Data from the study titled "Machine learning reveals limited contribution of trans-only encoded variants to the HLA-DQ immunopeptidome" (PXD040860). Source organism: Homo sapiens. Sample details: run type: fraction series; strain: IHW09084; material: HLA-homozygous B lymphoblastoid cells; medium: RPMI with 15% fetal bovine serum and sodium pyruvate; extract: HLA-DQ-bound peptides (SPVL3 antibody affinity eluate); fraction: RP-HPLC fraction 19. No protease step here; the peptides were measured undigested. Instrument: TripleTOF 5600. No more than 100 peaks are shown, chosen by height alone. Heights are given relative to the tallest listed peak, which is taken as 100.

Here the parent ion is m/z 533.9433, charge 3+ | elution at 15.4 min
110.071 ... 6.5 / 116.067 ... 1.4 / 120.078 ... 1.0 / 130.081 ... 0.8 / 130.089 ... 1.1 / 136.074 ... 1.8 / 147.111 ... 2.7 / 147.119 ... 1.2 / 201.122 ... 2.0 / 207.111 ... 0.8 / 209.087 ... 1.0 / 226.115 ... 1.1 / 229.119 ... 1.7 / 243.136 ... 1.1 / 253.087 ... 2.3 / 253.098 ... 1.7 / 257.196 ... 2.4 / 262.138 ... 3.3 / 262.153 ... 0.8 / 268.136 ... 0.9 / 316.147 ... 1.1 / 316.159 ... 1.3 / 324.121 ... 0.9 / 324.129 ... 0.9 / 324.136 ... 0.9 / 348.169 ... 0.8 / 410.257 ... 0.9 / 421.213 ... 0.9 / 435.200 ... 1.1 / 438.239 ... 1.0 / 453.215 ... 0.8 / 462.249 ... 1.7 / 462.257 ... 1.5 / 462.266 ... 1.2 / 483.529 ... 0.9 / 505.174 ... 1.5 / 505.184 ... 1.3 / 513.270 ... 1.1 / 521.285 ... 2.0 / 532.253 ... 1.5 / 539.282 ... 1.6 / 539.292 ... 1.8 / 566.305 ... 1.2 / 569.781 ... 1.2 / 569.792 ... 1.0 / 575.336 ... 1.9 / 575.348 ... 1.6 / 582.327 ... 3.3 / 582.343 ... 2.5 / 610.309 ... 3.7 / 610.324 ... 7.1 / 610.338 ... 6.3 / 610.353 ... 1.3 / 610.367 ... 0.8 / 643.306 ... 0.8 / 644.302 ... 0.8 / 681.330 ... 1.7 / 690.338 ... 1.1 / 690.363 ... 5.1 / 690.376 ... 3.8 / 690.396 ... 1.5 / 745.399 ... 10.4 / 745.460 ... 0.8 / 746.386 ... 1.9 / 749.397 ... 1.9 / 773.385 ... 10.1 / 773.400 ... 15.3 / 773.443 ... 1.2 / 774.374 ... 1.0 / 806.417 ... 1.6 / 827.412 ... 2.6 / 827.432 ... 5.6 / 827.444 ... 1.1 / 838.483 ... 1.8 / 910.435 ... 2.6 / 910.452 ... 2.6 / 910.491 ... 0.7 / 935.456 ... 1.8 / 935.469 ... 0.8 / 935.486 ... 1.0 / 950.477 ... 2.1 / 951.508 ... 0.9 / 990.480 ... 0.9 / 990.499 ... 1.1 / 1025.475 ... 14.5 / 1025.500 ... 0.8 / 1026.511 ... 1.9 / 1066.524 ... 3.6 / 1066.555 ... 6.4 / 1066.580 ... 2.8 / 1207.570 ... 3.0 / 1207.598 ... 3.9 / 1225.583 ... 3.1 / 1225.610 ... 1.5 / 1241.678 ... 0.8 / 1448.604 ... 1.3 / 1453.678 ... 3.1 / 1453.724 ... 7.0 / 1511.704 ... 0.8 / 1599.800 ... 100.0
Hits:
  [Gln->pyro-Glu]-QRGLTAYHDISLDK (almost certain, 99%)
Chemical formula: C70H110N20O23
Theoretical neutral mass: 1598.8053 Da
Bonds covered: 11 of 13
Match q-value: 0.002
Organism: Homo sapiens
Peaks accounted for: 110.07 [immonium H] | 136.07 [immonium Y] | 147.11 [y1] | 262.14 [y2] | 268.14 [b2] | 316.15 [int. DIS] | 421.21 [b4-NH3] | 438.24 [b4] | 462.26 [y4] | 521.29 [b5-H2O] | 539.29 [b5] | 569.78 [b10++] | 575.34 [y5] | 610.32 [b6] | 690.36 [y6] | 745.40 [a7] | 773.40 [b7] | 827.43 [y7] | 910.45 [b8] | 990.50 [y8] | 1025.48 [b9] | 1207.60 [b11-H2O] | 1225.58 [b11] | 1453.72 [b13] | 1599.80 [prec]